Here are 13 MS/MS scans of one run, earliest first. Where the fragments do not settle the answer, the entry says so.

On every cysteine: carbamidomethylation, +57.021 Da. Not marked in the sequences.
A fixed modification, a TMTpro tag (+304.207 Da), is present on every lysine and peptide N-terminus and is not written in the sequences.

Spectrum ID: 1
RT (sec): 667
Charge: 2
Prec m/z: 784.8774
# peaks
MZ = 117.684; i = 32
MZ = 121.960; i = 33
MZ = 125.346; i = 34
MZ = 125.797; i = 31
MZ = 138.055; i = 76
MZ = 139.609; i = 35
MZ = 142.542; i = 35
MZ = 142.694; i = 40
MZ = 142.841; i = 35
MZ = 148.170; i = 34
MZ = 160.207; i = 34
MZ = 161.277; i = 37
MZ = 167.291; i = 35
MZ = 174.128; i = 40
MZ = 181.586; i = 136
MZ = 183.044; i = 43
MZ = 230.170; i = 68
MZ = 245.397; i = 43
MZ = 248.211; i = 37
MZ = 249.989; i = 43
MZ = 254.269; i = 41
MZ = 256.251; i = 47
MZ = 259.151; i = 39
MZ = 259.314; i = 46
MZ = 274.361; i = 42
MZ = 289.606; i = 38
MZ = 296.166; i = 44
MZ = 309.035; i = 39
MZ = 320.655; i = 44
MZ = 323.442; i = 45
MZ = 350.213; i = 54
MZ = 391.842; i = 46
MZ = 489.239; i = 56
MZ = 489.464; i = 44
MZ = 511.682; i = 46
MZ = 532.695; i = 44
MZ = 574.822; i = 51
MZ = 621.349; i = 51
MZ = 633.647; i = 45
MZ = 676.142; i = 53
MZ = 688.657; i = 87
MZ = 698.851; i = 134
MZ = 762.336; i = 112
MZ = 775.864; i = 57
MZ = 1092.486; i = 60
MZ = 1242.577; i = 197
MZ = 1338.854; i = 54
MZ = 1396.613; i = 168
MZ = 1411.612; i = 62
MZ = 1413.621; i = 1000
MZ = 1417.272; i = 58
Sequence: RCWNGQGACR, 0.40
Measured neutral mass: 1567.740 Da
Assigned peaks: b2+ (621.349); y7+ (762.336); parent-H2O++ (775.864)

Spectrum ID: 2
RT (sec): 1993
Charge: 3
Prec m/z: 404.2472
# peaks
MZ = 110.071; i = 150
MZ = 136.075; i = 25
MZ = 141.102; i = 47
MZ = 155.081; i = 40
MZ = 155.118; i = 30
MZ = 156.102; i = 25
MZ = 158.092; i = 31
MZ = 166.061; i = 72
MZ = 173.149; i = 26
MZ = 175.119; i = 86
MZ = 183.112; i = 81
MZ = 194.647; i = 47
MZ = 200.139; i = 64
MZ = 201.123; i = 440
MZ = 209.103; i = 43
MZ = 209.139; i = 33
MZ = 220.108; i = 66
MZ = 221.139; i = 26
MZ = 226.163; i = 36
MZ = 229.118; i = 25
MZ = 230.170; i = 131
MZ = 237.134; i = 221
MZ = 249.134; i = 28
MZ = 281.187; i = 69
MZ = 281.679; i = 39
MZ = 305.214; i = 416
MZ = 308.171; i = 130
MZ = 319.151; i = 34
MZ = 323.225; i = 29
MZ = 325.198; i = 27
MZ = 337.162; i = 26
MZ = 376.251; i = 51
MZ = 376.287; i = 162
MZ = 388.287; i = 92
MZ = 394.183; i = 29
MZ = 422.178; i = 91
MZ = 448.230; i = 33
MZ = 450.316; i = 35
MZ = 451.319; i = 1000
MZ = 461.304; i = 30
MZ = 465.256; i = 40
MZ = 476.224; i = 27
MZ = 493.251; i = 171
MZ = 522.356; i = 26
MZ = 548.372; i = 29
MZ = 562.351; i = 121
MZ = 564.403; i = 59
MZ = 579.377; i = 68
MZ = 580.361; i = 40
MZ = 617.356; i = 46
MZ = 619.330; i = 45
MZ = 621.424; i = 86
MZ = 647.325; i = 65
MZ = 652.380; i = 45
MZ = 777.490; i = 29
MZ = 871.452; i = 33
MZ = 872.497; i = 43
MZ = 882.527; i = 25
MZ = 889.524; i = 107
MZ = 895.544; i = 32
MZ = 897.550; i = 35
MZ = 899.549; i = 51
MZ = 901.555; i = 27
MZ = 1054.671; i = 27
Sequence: not identified
Measured neutral mass: 1209.720 Da

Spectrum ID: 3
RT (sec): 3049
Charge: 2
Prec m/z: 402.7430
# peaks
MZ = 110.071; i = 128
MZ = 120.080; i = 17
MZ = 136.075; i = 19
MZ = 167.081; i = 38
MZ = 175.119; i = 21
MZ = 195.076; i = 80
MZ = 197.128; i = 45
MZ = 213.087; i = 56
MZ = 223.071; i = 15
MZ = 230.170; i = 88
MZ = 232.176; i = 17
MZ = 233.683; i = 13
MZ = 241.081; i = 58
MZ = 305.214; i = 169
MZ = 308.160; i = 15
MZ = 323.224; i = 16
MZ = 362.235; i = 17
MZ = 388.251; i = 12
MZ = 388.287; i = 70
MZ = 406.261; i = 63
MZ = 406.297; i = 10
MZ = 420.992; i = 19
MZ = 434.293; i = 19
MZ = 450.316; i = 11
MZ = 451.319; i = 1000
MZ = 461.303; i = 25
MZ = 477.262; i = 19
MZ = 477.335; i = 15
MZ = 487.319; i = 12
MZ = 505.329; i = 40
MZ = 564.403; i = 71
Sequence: unassigned
Measured neutral mass: 803.471 Da

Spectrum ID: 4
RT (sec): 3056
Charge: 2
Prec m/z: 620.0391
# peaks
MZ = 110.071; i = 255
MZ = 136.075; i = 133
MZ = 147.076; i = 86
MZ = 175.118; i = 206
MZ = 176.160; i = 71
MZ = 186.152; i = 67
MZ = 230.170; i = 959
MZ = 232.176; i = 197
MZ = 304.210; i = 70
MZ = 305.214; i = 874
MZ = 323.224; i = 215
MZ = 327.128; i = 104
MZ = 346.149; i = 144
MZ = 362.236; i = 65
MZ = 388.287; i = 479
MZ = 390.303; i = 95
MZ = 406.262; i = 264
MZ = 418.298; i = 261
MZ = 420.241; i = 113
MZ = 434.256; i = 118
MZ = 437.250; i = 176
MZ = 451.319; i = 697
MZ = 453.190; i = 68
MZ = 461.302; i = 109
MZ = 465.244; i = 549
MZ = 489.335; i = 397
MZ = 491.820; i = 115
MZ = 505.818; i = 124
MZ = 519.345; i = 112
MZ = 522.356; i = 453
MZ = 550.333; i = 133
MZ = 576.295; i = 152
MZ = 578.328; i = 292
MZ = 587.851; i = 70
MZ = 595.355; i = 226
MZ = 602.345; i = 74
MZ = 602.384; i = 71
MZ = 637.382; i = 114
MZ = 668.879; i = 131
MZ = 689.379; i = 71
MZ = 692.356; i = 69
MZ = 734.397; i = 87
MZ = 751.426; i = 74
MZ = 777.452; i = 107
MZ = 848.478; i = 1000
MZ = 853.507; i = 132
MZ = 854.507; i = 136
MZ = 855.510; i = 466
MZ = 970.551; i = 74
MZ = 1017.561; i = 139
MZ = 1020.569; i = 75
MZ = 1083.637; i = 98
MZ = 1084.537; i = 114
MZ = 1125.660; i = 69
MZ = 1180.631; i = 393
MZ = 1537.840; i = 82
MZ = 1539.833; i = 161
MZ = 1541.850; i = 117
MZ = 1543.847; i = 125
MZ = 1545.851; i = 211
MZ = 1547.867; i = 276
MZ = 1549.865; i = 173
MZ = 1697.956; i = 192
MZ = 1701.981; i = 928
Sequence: no confident match
Measured neutral mass: 1238.064 Da

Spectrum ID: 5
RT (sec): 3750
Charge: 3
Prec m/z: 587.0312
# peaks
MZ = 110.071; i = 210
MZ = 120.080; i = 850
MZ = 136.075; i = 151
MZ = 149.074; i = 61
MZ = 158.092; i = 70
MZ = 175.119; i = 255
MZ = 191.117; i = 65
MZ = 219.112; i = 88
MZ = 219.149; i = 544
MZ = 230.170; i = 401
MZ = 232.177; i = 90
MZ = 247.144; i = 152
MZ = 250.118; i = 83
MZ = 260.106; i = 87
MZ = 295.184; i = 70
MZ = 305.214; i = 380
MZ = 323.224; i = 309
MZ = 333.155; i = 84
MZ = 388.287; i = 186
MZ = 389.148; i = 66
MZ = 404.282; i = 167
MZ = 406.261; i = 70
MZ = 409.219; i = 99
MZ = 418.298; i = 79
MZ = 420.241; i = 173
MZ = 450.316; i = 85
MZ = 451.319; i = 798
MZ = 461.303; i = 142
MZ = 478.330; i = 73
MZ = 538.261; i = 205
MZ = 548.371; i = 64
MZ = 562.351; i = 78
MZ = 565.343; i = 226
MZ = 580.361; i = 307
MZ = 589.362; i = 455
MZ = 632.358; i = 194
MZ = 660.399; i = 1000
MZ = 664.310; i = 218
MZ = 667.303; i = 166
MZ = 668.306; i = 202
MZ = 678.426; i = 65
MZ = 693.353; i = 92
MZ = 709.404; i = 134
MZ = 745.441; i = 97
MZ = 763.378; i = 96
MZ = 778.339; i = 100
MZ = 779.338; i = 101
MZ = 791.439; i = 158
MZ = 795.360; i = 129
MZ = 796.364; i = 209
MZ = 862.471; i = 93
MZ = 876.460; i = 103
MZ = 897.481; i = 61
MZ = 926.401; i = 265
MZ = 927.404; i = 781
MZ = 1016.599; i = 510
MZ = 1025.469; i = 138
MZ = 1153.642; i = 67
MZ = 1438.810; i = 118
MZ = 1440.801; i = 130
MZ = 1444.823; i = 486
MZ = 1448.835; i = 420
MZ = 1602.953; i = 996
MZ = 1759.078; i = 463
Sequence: DEDVLKK, 0.75
Measured neutral mass: 1758.072 Da
Assigned peaks: cleaved tag (305.214); b1+ (420.241); y1+ (451.319); b3+ (664.310); b4+ (763.378); b5+ (876.460); parent+ (1759.078)

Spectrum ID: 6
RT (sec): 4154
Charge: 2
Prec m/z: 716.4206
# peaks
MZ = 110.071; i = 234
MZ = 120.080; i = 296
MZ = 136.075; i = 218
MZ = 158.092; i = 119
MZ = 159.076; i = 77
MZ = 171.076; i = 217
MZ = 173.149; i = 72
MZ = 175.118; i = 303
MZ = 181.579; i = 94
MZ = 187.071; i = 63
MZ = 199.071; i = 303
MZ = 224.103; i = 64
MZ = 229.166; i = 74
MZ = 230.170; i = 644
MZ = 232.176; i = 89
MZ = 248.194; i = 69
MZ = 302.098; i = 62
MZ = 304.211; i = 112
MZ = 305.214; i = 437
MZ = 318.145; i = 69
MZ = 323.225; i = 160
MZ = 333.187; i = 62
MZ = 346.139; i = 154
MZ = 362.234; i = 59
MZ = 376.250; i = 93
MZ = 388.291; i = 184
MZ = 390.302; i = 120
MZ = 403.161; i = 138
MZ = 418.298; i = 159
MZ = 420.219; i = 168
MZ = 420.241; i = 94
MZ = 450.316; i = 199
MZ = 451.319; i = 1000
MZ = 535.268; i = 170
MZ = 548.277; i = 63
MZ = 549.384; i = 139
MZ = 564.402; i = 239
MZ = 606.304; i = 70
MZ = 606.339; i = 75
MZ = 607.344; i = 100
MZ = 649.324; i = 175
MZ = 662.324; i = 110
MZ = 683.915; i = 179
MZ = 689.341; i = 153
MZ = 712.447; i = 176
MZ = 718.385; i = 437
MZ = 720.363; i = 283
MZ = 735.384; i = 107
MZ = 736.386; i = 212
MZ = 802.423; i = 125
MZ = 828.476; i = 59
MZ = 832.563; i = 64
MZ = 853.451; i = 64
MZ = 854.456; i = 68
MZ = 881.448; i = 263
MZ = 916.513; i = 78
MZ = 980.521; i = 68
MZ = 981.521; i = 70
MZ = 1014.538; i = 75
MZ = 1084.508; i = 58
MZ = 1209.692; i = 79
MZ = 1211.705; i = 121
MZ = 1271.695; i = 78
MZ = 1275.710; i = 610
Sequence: unidentified
Measured neutral mass: 1430.827 Da

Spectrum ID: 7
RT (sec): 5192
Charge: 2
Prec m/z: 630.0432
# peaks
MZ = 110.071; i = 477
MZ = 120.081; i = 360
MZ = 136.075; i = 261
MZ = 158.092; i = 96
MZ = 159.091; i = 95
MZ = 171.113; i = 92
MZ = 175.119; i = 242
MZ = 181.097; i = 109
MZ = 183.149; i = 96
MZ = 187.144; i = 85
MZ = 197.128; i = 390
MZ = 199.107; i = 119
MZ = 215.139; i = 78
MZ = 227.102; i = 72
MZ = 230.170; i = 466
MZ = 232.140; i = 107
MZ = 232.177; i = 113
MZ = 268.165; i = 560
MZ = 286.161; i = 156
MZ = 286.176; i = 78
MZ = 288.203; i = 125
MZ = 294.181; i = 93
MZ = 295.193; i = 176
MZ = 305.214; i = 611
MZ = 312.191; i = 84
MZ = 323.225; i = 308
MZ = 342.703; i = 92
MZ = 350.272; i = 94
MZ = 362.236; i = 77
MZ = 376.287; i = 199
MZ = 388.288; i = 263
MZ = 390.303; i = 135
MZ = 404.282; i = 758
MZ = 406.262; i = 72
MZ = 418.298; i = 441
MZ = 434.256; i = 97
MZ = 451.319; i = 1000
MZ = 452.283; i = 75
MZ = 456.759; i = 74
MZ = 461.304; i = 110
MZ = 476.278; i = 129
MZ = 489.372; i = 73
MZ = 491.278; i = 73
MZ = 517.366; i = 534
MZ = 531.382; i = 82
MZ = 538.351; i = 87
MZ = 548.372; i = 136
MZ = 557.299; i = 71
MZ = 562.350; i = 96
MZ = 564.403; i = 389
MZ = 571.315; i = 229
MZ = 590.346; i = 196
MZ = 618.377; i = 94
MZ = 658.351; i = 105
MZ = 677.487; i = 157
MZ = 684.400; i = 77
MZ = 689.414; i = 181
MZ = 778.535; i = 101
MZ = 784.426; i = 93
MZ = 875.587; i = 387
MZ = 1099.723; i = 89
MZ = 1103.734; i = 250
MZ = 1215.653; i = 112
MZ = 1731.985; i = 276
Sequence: no reliable match
Measured neutral mass: 1258.072 Da

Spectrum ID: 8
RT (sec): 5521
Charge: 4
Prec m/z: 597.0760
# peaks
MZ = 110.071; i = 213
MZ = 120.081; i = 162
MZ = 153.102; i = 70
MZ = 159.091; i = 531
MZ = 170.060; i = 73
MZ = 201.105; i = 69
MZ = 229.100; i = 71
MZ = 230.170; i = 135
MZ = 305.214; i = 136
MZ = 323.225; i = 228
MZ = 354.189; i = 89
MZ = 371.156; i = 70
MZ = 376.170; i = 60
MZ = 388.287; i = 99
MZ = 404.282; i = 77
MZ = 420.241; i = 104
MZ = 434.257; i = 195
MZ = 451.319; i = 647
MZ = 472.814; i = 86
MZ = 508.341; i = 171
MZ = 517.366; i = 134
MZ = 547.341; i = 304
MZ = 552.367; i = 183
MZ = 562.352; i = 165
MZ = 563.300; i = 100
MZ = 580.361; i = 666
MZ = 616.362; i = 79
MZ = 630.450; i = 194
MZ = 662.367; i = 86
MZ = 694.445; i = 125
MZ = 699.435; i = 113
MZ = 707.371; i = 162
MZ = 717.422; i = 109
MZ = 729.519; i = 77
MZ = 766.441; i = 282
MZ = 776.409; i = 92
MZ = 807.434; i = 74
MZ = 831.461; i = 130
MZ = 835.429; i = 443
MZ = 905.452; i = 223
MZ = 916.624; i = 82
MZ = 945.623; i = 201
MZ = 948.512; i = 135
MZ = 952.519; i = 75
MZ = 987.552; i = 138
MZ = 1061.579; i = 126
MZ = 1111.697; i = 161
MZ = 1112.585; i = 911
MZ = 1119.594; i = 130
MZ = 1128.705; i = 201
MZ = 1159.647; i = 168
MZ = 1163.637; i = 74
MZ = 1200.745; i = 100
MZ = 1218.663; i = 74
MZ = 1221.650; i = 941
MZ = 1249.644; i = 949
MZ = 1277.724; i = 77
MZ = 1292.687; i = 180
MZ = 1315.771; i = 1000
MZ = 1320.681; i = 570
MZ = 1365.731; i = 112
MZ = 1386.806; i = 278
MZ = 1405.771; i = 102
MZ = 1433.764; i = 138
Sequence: unknown
Measured neutral mass: 2384.275 Da

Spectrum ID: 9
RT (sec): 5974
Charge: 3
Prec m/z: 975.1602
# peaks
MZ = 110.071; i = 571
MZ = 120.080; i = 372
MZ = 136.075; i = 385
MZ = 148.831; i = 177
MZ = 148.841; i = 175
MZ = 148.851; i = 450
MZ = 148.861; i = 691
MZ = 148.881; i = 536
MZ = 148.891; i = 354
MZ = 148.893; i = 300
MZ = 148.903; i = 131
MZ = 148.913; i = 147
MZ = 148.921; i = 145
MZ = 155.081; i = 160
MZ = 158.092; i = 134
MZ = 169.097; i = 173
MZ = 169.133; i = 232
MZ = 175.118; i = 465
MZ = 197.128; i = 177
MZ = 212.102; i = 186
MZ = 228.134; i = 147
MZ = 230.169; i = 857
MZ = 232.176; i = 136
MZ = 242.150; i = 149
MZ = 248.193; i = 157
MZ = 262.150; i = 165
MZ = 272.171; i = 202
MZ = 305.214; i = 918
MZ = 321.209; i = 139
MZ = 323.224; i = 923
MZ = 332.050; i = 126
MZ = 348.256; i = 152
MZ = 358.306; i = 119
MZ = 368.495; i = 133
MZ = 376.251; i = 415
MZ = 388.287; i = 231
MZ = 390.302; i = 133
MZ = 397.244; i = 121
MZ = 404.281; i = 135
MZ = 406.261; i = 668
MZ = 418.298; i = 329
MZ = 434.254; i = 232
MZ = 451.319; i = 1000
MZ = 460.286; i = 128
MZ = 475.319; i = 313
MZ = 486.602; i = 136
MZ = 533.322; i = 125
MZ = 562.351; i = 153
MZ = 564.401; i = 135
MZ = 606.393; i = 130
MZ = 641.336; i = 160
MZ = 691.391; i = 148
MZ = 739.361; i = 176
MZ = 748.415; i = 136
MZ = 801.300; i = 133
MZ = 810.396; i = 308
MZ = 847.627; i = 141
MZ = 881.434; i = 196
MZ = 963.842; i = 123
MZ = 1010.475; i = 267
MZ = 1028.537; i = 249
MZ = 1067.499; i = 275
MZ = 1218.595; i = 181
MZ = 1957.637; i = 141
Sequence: ESSMAAEGPVVLYQEPQLDDATLR, 0.90
Bond coverage: 9 of 23
Source protein: Phosphatidylinositol-3,5-bisphosphate 3-phosphatase MTMR3 (Mtmr3, Q8K296)
Position in protein: 726-749
Measured neutral mass: 2922.459 Da
Order not shown by the fragments: S2-M4, P9-E15, P16-D20, A21-L23
Assigned peaks: Imm-Y (136.075); y1-NH3+ (158.092); y1+ (175.118); cleaved tag (305.214); a1+ (406.261); b1+ (434.254); y4+ (460.286); b4+ (739.361); b5+ (810.396); b6+ (881.434); b7+ (1010.475); y9+ (1028.537); b8+ (1067.499)

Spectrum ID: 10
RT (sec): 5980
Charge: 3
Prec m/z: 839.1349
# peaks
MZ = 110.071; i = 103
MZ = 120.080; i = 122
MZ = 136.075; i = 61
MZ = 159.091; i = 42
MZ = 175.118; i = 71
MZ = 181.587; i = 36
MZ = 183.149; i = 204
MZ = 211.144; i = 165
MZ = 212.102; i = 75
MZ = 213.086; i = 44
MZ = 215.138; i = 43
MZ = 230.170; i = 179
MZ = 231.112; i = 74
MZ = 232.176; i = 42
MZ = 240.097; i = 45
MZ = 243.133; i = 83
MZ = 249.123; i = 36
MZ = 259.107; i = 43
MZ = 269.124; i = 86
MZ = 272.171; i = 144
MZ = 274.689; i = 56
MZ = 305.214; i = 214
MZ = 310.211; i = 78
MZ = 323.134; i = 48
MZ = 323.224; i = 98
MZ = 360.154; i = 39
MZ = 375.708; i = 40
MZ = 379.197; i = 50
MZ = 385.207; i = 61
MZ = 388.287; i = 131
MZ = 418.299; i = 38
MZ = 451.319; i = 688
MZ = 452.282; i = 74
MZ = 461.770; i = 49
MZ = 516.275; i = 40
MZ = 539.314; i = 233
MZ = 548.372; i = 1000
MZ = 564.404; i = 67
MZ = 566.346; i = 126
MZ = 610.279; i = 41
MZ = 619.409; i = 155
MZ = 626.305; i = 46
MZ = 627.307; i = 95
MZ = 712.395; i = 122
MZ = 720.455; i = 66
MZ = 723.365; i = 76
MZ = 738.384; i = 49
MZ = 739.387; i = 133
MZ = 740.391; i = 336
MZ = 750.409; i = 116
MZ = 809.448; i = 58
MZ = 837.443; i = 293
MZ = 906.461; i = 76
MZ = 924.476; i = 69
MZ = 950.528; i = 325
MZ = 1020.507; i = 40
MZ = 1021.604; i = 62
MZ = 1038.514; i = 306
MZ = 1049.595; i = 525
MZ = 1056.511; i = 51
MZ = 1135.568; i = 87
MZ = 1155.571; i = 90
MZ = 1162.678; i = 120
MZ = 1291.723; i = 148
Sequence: no reliable match
Measured neutral mass: 2514.383 Da
A peptide near this m/z would explain some peaks: FSPNSSNPIIVSCGWDK, 3+, precursor 839.44. Ions: y1+ (451.319); b2+ (539.314); y2+ (566.346); b4+ (750.409); y4+ (809.448); b5+ (837.443); b6+ (924.476); b7+ (1038.514); y6+ (1056.511); b8+ (1135.568); y7+ (1155.571)

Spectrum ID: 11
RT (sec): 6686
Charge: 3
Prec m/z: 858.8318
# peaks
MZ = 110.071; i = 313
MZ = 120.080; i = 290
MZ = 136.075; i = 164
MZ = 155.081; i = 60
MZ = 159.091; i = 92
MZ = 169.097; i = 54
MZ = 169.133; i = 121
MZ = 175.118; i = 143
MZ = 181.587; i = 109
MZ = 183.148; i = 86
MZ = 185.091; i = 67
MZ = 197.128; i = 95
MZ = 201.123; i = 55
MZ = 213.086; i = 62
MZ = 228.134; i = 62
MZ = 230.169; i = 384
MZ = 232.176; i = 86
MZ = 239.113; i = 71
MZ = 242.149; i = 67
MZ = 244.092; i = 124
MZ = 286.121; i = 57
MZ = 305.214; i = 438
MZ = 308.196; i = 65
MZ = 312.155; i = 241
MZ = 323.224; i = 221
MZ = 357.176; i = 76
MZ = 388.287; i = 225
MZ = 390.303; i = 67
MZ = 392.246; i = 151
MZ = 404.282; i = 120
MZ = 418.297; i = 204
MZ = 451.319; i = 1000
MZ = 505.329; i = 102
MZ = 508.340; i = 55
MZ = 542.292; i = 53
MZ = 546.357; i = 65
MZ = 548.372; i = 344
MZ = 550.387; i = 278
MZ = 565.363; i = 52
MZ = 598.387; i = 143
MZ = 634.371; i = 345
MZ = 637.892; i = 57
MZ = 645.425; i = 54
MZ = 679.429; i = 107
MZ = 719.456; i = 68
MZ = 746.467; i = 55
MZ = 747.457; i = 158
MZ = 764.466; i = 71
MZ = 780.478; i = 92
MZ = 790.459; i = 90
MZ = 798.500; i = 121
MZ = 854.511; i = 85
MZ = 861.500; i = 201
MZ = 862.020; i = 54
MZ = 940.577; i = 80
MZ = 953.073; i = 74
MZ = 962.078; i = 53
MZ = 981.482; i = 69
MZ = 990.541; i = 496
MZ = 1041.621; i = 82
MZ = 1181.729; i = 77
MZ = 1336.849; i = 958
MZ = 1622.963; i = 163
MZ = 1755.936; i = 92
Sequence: unidentified
Measured neutral mass: 2573.474 Da

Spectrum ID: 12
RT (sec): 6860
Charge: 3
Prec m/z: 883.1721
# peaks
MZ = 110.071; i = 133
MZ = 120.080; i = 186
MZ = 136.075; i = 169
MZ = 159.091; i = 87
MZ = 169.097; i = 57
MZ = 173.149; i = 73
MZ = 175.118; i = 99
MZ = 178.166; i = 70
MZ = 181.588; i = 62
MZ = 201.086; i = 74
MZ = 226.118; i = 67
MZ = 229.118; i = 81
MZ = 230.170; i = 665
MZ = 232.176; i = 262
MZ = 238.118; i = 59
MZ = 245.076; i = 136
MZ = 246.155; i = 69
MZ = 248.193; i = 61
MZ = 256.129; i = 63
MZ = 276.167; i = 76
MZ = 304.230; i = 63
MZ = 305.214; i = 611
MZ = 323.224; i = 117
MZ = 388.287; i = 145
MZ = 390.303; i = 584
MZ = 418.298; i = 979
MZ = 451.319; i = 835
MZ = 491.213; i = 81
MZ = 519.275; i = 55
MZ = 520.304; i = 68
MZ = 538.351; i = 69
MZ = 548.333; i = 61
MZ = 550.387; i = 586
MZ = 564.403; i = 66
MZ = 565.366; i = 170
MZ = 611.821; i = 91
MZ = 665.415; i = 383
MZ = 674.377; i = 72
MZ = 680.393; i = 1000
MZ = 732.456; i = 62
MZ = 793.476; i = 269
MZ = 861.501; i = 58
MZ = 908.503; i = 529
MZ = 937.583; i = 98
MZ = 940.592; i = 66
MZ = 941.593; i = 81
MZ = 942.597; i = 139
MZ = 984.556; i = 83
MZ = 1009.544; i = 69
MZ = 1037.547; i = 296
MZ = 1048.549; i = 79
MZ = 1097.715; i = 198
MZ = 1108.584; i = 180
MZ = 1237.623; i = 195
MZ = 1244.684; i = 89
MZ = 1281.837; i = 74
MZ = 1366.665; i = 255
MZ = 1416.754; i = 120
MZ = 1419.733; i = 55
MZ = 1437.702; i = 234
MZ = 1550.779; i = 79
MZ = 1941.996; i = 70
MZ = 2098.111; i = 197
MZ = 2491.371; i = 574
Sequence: IFDIDEAEEAIKDVK, 0.99
Bond coverage: 14 of 14
Source protein: Eukaryotic translation initiation factor 2 subunit 2 (Eif2s2, Q99L45)
Position in protein: 88-102
Measured neutral mass: 2646.494 Da
Order not shown by the fragments: none
Assigned peaks: Imm-F (120.080); internal EA (201.086); internal DI (229.118); internal DE (245.076); cleaved tag (305.214); a1+ (390.303); b1+ (418.298); y1+ (451.319); internal FDID (491.213); internal KD (548.333); y2+ (550.387); b2+ (565.366); y3+ (665.415); b3+ (680.393); internal AIKD (732.456); b4+ (793.476); y10-H2O++ (861.501); b5+ (908.503); y12++ (984.556); a6+ (1009.544); b6+ (1037.547); y4+ (1097.715); b7+ (1108.584); b8+ (1237.623); y6+ (1281.837); b9+ (1366.665); b10+ (1437.702); b11+ (1550.779); b13+ (2098.111)

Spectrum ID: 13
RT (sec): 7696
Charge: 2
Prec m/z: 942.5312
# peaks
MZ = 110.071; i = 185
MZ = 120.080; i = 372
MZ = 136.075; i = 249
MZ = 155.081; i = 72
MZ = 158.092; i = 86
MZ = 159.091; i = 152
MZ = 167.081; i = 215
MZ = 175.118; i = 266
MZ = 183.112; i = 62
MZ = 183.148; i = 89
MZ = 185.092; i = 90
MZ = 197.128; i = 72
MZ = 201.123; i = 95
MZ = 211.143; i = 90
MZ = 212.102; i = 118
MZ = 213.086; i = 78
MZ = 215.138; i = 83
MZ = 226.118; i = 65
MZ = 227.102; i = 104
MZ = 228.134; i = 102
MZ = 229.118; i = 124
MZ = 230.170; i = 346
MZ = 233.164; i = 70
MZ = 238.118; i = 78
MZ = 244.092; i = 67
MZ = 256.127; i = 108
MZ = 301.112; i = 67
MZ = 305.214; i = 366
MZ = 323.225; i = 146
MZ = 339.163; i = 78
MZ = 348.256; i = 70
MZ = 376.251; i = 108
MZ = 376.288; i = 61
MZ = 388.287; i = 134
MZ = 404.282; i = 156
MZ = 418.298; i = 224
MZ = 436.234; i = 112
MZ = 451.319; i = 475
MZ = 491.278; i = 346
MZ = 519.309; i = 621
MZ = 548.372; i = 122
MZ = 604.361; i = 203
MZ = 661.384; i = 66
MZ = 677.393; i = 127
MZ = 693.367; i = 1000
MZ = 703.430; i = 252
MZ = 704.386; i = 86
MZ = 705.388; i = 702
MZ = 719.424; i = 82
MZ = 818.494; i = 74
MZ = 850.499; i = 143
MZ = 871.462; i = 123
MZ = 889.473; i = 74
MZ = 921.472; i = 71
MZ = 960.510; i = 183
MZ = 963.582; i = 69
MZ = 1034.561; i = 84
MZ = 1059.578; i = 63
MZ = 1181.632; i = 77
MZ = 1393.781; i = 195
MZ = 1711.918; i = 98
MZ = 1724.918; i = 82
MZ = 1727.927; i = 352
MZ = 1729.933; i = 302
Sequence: ADIVFLLDGSINFR, 0.99
Bond coverage: 9 of 13
Source protein: Collagen alpha-3(VI) chain (Col6a3, E9PWQ3)
Position in protein: 1635-1648
Measured neutral mass: 1883.048 Da
Order not shown by the fragments: L7-D8, G9-I11, N12-F13
Assigned peaks: Imm-F (120.080); y1-NH3+ (158.092); y1+ (175.118); cleaved tag (305.214); a1+ (348.256); b1+ (376.251); y3+ (436.234); b2+ (491.278); b3+ (604.361); y6+ (693.367); b4+ (703.430); b5+ (850.499); y8+ (921.472); b6+ (963.582); y9+ (1034.561); y10+ (1181.632); y12+ (1393.781)

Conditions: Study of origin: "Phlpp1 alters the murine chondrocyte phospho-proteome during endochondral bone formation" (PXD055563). Source species: Mus musculus. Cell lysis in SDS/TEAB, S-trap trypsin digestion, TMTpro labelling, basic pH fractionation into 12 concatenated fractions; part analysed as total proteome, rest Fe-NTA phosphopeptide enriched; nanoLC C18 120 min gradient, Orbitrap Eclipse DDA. Conditions of this sample: material: chondrocytes; extract: total protein (unenriched); fraction: 02. Cleavage enzyme: trypsin.